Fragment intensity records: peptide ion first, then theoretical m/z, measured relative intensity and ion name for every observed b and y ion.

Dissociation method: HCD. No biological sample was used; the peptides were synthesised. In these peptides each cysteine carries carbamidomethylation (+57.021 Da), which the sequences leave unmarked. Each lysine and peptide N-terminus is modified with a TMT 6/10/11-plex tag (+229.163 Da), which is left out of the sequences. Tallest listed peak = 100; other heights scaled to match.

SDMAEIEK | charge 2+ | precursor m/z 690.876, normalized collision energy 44
432.229 / 100.0 b2
763.349 / 56.0 b5
376.276 / 43.0 y1
563.270 / 34.0 b3
634.307 / 31.0 b4
505.318 / 24.0 y2
618.402 / 20.0 y3
317.202 / 16.0 b1
876.433 / 13.0 b6
949.523 / 8.0 y6
1005.476 / 8.0 b7
747.445 / 7.0 y4
818.482 / 6.0 y5
1064.550 / 2.0 y7

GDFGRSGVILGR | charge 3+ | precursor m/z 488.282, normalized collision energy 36
531.314 / 100.0 y10++
402.219 / 74.7 b2
175.119 / 42.2 y1
701.430 / 34.9 y7
559.811 / 32.5 b9++
458.309 / 28.9 y4
503.269 / 26.5 b8++
614.398 / 22.9 y6
345.224 / 20.5 y3
381.708 / 16.9 b5++
606.308 / 15.7 b4
644.864 / 15.7 b11++
232.140 / 10.8 y2
549.287 / 10.8 b3
616.353 / 10.8 b10++
557.377 / 7.2 y5
453.735 / 6.0 b7++
287.192 / 3.6 b1
588.828 / 3.6 y11++
1005.531 / 3.6 b8
425.224 / 2.4 b6++
457.780 / 2.4 y9++
1118.616 / 1.2 b9

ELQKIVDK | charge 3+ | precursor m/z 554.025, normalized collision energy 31
642.900 / 100.0 b7++
376.276 / 70.0 y1
535.852 / 40.0 b5++
651.431 / 36.0 y7++
585.387 / 35.0 b6++
479.310 / 34.0 b4++
590.371 / 32.0 y3
491.303 / 28.0 y2
530.860 / 20.0 y5++
594.889 / 20.0 y6++
359.213 / 19.0 b1
703.455 / 16.0 y4
472.297 / 11.0 b2
600.355 / 8.0 b3

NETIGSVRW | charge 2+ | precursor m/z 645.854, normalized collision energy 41
574.303 / 100.0 b3
744.409 / 63.0 b5
947.495 / 62.0 y8
831.441 / 56.0 b6
473.256 / 53.0 b2
687.387 / 36.0 b4
344.213 / 29.0 b1
930.509 / 25.0 b7
818.452 / 21.0 y7
205.097 / 14.0 y1
604.320 / 14.0 y5
474.251 / 13.0 y8++
543.809 / 13.0 b8++
717.404 / 11.0 y6
361.198 / 10.0 y2
460.267 / 8.0 y3
547.299 / 8.0 y4

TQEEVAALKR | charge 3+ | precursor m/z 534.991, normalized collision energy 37
717.362 / 100.0 b4
443.805 / 78.0 y6++
175.119 / 65.0 y1
714.927 / 65.0 b9++
588.319 / 51.0 b3
816.430 / 30.0 b5
508.327 / 29.0 y7++
636.877 / 29.0 y9++
331.218 / 22.0 b1
459.276 / 20.0 b2
887.467 / 19.0 b6
958.504 / 18.0 b7
787.535 / 16.0 y5
572.848 / 11.0 y8++
358.753 / 9.0 y4++
394.271 / 8.0 y5++
886.604 / 8.0 y6
323.234 / 6.0 y3++
1071.588 / 6.0 b8
1144.689 / 6.0 y8
645.461 / 5.0 y3
1015.646 / 5.0 y7
532.377 / 4.0 y2
266.692 / 2.0 y2++

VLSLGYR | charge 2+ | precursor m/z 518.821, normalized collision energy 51
175.119 / 100.0 y1
329.239 / 99.0 b1
529.355 / 92.0 b3
442.323 / 73.0 b2
595.320 / 12.0 y5
395.204 / 11.0 y3
642.439 / 10.0 b4
699.460 / 10.0 b5
708.404 / 10.0 y6
338.182 / 9.0 y2
508.288 / 7.0 y4